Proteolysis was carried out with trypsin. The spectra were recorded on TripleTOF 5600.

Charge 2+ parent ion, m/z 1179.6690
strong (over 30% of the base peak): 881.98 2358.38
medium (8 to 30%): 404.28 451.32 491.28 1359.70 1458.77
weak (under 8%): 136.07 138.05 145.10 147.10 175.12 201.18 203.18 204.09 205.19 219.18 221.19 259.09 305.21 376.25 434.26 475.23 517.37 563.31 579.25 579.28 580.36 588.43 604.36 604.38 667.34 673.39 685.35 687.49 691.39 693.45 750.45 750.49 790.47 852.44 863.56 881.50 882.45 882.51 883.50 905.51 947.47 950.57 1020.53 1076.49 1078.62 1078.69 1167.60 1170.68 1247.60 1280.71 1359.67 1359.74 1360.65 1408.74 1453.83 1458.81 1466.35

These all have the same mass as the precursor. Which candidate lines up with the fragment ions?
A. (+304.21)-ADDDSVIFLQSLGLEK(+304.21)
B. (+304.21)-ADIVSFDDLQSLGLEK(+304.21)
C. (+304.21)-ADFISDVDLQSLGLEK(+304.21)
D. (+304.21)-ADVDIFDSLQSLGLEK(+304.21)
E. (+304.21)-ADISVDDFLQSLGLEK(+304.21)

Candidate E. Ion matches (b and y): 10 for A, 11 for B, 9 for C, 9 for D and 14 for E.

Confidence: 0.99
Ion assignments:
451.32: y1
580.36: y2
693.45: y3
863.56: y5
950.57: y6
1453.83: y10
376.25: b1
491.28: b2
604.36: b3
691.39: b4
790.47: b5
1020.53: b7
1167.60: b8
1408.74: b10
673.39: b4-18
305.21: whole tag